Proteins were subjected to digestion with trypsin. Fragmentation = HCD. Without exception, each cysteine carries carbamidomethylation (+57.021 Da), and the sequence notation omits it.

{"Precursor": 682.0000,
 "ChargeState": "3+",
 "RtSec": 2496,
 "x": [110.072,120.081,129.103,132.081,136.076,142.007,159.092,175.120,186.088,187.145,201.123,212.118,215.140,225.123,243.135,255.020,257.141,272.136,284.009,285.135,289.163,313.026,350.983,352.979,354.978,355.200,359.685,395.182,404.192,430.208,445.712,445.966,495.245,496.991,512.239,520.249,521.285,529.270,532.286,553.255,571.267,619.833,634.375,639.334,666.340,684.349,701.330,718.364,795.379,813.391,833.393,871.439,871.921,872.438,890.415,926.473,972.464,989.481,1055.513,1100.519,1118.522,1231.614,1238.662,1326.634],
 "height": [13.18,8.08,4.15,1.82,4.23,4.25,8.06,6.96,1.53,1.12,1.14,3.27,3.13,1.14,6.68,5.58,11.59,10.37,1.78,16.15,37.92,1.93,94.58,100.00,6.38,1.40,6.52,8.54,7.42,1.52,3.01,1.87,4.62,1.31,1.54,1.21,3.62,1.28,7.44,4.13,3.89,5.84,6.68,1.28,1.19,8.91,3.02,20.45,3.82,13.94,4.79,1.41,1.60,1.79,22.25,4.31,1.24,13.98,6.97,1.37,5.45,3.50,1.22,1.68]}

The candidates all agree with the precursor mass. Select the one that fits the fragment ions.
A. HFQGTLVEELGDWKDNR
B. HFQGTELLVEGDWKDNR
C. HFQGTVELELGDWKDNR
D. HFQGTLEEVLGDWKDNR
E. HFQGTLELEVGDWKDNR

(E)
Tally of matched b and y ions: 13 for A, 16 for B, 12 for C, 15 for D and 20 for E.

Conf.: very strong, 99%
Ion assignments:
  110.07 Imm-H
  120.08 Imm-F
  159.09 Imm-W
  175.12 y1
  186.09 int(QG)
  187.15 int(TL-CO)
  215.14 int(TL)
  225.12 int(LE-H2O)
  243.14 int(LE)
  257.14 a2
  272.14 y2-NH3
  285.14 b2
  289.16 y2
  359.69 y5^2
  395.18 b3-H2O
  404.19 y3
  430.21 int(DWK)
  445.71 y7^2
  495.25 y8^2
  532.29 y4
  553.26 b5-H2O
  571.27 b5
  666.34 b6-H2O
  684.35 b6
  718.36 y5
  795.38 b7-H2O
  813.39 b7
  833.39 y6
  871.44 y15-H2O^2
  871.92 y15-NH3^2
  890.42 y7
  926.47 b8
  972.46 y8-NH3
  989.48 y8
  1055.51 b9
  1100.52 y9-H2O
  1118.52 y9
  1231.61 y10
  1326.63 b12